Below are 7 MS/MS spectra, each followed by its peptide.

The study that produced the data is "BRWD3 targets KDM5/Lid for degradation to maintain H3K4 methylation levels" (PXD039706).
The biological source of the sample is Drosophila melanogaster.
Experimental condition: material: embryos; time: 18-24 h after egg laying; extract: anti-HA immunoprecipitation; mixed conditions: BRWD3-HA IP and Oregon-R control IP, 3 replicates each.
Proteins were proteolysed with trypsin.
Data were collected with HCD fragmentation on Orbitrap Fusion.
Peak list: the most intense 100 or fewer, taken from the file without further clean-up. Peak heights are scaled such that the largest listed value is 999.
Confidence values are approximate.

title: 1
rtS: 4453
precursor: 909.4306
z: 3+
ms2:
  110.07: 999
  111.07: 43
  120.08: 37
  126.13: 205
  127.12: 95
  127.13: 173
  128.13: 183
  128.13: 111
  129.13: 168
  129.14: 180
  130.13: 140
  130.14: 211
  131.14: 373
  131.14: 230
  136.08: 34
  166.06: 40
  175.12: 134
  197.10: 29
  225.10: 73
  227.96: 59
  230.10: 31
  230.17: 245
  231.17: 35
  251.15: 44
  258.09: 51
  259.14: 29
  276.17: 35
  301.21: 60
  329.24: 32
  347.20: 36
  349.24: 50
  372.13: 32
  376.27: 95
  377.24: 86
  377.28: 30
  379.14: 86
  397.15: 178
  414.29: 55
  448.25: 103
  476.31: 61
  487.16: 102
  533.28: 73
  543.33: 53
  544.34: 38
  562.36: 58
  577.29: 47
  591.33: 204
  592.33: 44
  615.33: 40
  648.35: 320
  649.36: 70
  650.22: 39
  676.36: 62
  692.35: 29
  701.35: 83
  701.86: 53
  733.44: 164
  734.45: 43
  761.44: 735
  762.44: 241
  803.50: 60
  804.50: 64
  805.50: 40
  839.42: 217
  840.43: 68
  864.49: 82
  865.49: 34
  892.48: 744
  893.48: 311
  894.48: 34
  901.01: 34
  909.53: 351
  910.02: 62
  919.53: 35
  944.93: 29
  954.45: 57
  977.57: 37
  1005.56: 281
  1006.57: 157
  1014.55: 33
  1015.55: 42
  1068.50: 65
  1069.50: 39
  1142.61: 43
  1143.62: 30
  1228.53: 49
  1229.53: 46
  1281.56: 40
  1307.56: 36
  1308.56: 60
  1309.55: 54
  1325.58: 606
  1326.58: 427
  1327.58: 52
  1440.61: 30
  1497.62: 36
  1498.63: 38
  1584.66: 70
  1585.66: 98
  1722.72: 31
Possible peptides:
1. (+229.16)-FVDGLMIHSGDPC(+57.02)NDYVETATR (very high)
Mods: a TMT 6/10/11-plex tag on the N-terminus and carbamidomethylation on C13
Cleavages seen: 21 of 21
Fragment matches: y1+ +R 175.12; y2+ +T 276.17; y3+ +A 347.20; y4+ +T 448.25; y5+ +E 577.29; y6+ +V 676.36; y7+ +Y 839.42; y8+ +D 954.45; y9+ +N 1068.50; y10+ +C(+57.02) 1228.53; y11+ +P 1325.58; y12+ +D 1440.61; y13+ +G 1497.62; y14+ +S 1584.66; b1+ +(+229.16)-F 377.24; b2+ +V 476.31; b3+ +D 591.33; b4+ +G 648.35; b5+ +L 761.44; b6+ +M 892.48; b7+ +I 1005.56; b8+ +H 1142.61; b9++ +S 615.33; b11++ +GD 701.35; y2-NH3+ 259.14; y11-H2O+ 1307.56; y11-NH3+ 1308.56; b11-H2O++ 692.35; a1+ 349.24; a5+ 733.44; a6+ 864.49; a7+ 977.57; internal HS-CO 197.10; internal HS 225.10; internal PC(+57.02)-CO 230.10; internal IH 251.15; internal PC(+57.02) 258.09; internal PC(+57.02)N 372.13; internal HSGD 397.15; internal DPC(+57.02)N 487.16; internal PC(+57.02)NDY 650.22; H immonium 110.07; F immonium 120.08; Y immonium 136.08; intact tag 230.17; reporter ion 126.13; reporter ion 127.12; reporter ion 127.13; reporter ion 128.13; reporter ion 128.13; reporter ion 129.13; reporter ion 129.14; reporter ion 130.13; reporter ion 130.14; reporter ion 131.14; reporter ion 131.14; H immonium 13C 111.07; intact tag 13C 231.17; b3+ 13C 592.33; b4+ 13C 649.36; b11++ 13C 701.86; a5+ 13C 734.45; b5+ 13C 762.44; y7+ 13C 840.43; a6+ 13C 865.49; b6+ 13C 893.48; b6+ 13C2 894.48; b7+ 13C 1006.57; y9+ 13C 1069.50; b8+ 13C 1143.62; y10+ 13C 1229.53; y11-NH3+ 13C 1309.55; y11+ 13C 1326.58; y11+ 13C2 1327.58; y13+ 13C 1498.63; y14+ 13C 1585.66

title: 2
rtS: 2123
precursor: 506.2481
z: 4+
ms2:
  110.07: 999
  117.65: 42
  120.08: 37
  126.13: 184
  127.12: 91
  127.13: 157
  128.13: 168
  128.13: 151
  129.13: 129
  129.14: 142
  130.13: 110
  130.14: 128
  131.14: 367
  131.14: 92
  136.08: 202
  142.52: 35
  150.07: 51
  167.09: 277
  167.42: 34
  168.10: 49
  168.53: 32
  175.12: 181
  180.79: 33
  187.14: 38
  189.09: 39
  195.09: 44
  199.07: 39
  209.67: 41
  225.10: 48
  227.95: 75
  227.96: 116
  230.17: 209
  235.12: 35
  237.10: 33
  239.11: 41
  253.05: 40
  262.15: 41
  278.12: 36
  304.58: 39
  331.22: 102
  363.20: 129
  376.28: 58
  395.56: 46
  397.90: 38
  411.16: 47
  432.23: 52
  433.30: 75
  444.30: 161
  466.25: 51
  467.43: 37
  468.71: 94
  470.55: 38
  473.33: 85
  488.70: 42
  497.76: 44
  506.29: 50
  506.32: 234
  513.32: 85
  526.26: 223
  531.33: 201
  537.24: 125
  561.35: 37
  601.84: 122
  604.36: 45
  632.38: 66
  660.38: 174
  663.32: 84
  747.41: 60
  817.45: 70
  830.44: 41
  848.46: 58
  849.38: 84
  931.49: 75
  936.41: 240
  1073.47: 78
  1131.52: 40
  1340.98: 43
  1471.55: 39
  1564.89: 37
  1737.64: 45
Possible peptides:
1. (+229.16)-TISESTTHSGEHYTSR (very high)
Mods: a TMT 6/10/11-plex tag on the N-terminus
Cleavages seen: 14 of 15
Protein: Eukaryotic translation initiation factor 2-alpha kinase (PEK, Q9NIV1)
Fragment matches: y1+ +R 175.12; y2+ +S 262.15; y3+ +T 363.20; y4+ +Y 526.26; y5+ +H 663.32; y7+ +GE 849.38; y8+ +S 936.41; y8++ 468.71; y9+ +H 1073.47; y9++ 537.24; b1+ +(+229.16)-T 331.22; b2+ +I 444.30; b3+ +S 531.33; b4+ +E 660.38; b5+ +S 747.41; b6+ +T 848.46; b3-H2O+ 513.32; b6-H2O+ 830.44; b7-H2O+ 931.49; a4+ 632.38; internal ST 189.09; internal HS 225.10; internal TH 239.11; internal HSGE 411.16; H immonium 110.07; Y immonium 136.08; intact tag 230.17; reporter ion 126.13; reporter ion 127.12; reporter ion 127.13; reporter ion 128.13; reporter ion 128.13; reporter ion 129.13; reporter ion 129.14; reporter ion 130.13; reporter ion 130.14; reporter ion 131.14; reporter ion 131.14

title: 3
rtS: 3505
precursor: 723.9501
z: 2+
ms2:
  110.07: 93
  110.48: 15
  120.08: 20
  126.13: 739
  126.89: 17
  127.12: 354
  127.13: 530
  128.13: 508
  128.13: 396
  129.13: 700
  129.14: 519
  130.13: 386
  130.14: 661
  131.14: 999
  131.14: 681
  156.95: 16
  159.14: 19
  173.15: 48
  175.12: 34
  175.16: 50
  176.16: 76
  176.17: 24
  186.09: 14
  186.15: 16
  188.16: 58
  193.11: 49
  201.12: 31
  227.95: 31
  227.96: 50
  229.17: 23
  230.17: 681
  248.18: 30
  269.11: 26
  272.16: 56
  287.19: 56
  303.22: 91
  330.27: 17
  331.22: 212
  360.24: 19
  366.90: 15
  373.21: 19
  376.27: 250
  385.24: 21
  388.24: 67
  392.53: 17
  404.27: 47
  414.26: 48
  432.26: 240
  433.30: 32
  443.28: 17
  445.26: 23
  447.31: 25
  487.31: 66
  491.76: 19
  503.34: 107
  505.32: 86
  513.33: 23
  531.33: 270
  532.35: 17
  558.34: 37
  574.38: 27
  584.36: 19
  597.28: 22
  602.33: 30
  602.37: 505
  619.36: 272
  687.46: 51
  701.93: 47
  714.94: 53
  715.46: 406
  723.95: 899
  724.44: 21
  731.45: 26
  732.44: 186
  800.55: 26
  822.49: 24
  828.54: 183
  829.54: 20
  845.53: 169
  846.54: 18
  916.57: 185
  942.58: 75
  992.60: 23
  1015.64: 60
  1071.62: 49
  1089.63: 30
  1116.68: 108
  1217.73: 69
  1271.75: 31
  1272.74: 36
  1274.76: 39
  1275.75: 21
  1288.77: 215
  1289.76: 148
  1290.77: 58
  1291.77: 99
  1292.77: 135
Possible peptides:
1. (+229.16)-TTVALINEK(+229.16) (very high)
Mods: a TMT 6/10/11-plex tag on the N-terminus and a TMT 6/10/11-plex tag on K9
Cleavages seen: 8 of 8
Protein: Protein NipSnap (Nipsnap, Q9VXK0)
Fragment matches: y1+ +K(+229.16) 376.27; y2+ +E 505.32; y3+ +N 619.36; y4+ +I 732.44; y5+ +L 845.53; y6+ +A 916.57; y7+ +V 1015.64; y8+ +T 1116.68; b1+ +(+229.16)-T 331.22; b2+ +T 432.26; b3+ +V 531.33; b4+ +A 602.37; b5+ +L 715.46; b6+ +I 828.54; b7+ +N 942.58; b8+ +E 1071.62; y2-H2O+ 487.31; y3-NH3+ 602.33; b2-H2O+ 414.26; b3-H2O+ 513.33; b4-H2O+ 584.36; a1+ 303.22; a2+ 404.27; a3+ 503.34; a4+ 574.38; a5+ 687.46; a6+ 800.55; p-H2O++ 714.94; p++ 723.95; internal TV 201.12; internal TVA 272.16; internal TVAL 385.24; intact tag 230.17; reporter ion 126.13; reporter ion 127.12; reporter ion 127.13; reporter ion 128.13; reporter ion 128.13; reporter ion 129.13; reporter ion 129.14; reporter ion 130.13; reporter ion 130.14; reporter ion 131.14; reporter ion 131.14; b6+ 13C 829.54; y5+ 13C 846.54

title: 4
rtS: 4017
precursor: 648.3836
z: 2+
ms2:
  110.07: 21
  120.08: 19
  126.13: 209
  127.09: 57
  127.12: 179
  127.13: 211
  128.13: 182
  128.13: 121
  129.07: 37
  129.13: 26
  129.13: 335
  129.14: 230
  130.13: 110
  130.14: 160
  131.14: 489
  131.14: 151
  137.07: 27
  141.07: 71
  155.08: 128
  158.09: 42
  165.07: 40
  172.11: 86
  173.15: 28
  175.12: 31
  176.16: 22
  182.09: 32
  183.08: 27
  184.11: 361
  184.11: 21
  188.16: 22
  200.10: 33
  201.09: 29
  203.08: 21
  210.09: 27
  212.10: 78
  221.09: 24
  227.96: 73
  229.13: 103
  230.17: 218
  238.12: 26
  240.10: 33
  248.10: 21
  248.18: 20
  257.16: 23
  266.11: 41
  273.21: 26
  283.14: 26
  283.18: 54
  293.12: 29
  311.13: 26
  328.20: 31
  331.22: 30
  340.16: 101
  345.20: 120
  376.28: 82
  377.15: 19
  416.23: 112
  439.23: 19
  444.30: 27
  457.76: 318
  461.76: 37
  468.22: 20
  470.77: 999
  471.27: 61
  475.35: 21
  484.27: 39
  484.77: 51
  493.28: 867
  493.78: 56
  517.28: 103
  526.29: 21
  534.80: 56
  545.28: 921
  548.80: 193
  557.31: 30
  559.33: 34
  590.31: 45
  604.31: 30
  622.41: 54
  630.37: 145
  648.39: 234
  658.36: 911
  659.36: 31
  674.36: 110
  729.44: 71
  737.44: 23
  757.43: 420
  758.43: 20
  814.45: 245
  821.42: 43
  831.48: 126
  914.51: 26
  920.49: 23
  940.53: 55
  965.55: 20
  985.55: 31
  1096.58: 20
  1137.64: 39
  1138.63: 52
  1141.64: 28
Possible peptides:
1. (+229.16)-TLDDFVK(+229.16) (high)
Mods: a TMT 6/10/11-plex tag on the N-terminus and a TMT 6/10/11-plex tag on K7
Cleavages seen: 6 of 6
Protein: Protein disulfide-isomerase (Pdi, P54399)
Fragment matches: y1+ +K(+229.16) 376.28; y2+ +V 475.35; y3+ +F 622.41; y4+ +D 737.44; y6+ +LD 965.55; b1+ +(+229.16)-T 331.22; b2+ +L 444.30; b3+ +D 559.33; b4+ +D 674.36; b5+ +F 821.42; b6+ +V 920.49; F immonium 120.08; intact tag 230.17; reporter ion 126.13; reporter ion 127.12; reporter ion 127.13; reporter ion 128.13; reporter ion 128.13; reporter ion 129.13; reporter ion 129.13; reporter ion 129.14; reporter ion 130.13; reporter ion 130.14; reporter ion 131.14; reporter ion 131.14

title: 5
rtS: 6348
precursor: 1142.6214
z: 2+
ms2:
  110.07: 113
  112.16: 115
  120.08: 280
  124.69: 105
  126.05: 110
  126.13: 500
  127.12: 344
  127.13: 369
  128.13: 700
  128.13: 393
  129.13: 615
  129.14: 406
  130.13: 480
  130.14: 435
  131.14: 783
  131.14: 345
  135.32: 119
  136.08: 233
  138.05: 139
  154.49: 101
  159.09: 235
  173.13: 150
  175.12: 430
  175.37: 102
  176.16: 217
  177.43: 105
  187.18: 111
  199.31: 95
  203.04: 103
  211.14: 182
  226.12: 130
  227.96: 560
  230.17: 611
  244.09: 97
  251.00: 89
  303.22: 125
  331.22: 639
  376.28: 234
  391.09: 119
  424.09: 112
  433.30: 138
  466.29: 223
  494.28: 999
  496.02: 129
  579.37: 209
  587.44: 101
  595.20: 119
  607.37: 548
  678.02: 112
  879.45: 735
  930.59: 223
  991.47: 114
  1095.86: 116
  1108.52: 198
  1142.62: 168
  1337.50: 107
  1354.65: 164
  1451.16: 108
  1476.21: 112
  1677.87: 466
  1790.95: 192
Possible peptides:
1. (+229.16)-TYLPILFVNDYWNLQR (high)
Mods: a TMT 6/10/11-plex tag on the N-terminus
Cleavages seen: 7 of 15
Protein: LP05054p (Dmel\CG3702, Q9VQX6)
Fragment matches: y1+ +R 175.12; y6+ 879.45; y8+ +ND 1108.52; y10+ +FV 1354.65; y13+ +PIL 1677.87; y14+ +L 1790.95; b1+ +(+229.16)-T 331.22; b2+ +Y 494.28; b3+ +L 607.37; b6+ +PIL 930.59; a1+ 303.22; a2+ 466.29; a3+ 579.37; p++ 1142.62; internal LP 211.14; F immonium 120.08; Y immonium 136.08; W immonium 159.09; intact tag 230.17; reporter ion 126.13; reporter ion 127.12; reporter ion 127.13; reporter ion 128.13; reporter ion 128.13; reporter ion 129.13; reporter ion 129.14; reporter ion 130.13; reporter ion 130.14; reporter ion 131.14; reporter ion 131.14

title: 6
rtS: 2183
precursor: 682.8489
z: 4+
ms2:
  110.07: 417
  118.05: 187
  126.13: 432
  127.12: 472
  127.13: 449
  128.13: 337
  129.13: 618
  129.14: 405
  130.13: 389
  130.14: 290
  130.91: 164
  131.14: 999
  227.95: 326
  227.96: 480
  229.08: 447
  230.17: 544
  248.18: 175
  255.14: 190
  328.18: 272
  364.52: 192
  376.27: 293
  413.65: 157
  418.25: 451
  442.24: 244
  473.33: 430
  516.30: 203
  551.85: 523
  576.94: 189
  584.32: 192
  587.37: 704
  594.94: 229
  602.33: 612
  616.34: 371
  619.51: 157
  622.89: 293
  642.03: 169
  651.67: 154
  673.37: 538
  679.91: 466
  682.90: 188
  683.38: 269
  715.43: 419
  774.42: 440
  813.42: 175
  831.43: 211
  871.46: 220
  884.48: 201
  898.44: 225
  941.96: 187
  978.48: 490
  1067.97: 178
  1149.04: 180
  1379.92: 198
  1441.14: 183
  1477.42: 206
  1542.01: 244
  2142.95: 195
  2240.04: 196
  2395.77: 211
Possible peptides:
1. (+229.16)-STPSATPTSRPPSGSQEGSATATAPR (high)
Mods: a TMT 6/10/11-plex tag on the N-terminus
Cleavages seen: 6 of 25
Protein: SD04373p (be, Q8MRG2)
Fragment matches: y6+ 616.34; y9+ +GSA 831.43; b2+ +(+229.16)-ST 418.25; b4+ +PS 602.33; b5+ +A 673.37; b6+ +T 774.42; y2-NH3+ 255.14; y9-H2O+ 813.42; b4-H2O+ 584.32; internal PTSR 442.24; intact tag 230.17; reporter ion 126.13; reporter ion 127.12; reporter ion 127.13; reporter ion 128.13; reporter ion 129.13; reporter ion 129.14; reporter ion 130.13; reporter ion 130.14; reporter ion 131.14

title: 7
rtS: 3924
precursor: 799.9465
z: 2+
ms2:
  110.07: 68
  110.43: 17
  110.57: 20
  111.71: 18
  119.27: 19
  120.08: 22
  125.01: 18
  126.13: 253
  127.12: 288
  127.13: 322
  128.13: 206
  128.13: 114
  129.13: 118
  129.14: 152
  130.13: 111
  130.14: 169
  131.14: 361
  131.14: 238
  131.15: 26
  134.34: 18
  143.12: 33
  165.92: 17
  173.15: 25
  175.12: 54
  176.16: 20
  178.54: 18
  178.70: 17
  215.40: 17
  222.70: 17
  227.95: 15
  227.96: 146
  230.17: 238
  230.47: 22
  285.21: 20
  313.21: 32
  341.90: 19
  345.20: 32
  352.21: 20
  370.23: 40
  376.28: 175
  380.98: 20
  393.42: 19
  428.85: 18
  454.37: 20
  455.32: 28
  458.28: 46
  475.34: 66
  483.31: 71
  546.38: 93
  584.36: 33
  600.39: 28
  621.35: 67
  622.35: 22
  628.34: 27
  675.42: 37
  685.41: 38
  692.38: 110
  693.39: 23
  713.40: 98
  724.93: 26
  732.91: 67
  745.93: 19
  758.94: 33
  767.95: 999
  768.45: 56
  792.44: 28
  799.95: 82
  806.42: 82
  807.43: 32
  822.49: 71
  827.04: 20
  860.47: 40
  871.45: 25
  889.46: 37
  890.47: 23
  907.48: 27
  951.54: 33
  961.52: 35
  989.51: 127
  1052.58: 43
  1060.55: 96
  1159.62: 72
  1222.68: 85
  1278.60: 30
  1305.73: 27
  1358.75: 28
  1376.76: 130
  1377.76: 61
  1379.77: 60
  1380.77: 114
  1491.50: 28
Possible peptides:
1. (+229.16)-M(+15.99)GLTEFEAVK(+229.16) (high)
Mods: a TMT 6/10/11-plex tag on the N-terminus, oxidation on M1 and a TMT 6/10/11-plex tag on K10
Cleavages seen: 8 of 9
Protein: Arginine kinase 1 (Argk1, P48610)
Fragment matches: y1+ +K(+229.16) 376.28; y2+ +V 475.34; y3+ +A 546.38; y4+ +E 675.42; y5+ +F 822.49; y6+ +E 951.54; y7+ +T 1052.58; y9+ +GL 1222.68; b2-CH4SO+ 370.23; b3-CH4SO+ 483.31; b4-CH4SO+ 584.36; b5-CH4SO+ 713.40; b6-CH4SO+ 860.47; b7-CH4SO+ 989.51; b8-CH4SO+ 1060.55; b9-CH4SO+ 1159.62; p-CH4SO++ 767.95; p++ 799.95; F immonium 120.08; intact tag 230.17; reporter ion 126.13; reporter ion 127.12; reporter ion 127.13; reporter ion 128.13; reporter ion 128.13; reporter ion 129.13; reporter ion 129.14; reporter ion 130.13; reporter ion 130.14; reporter ion 131.14; reporter ion 131.14; reporter ion 131.15; p-CH4SO++ 13C 768.45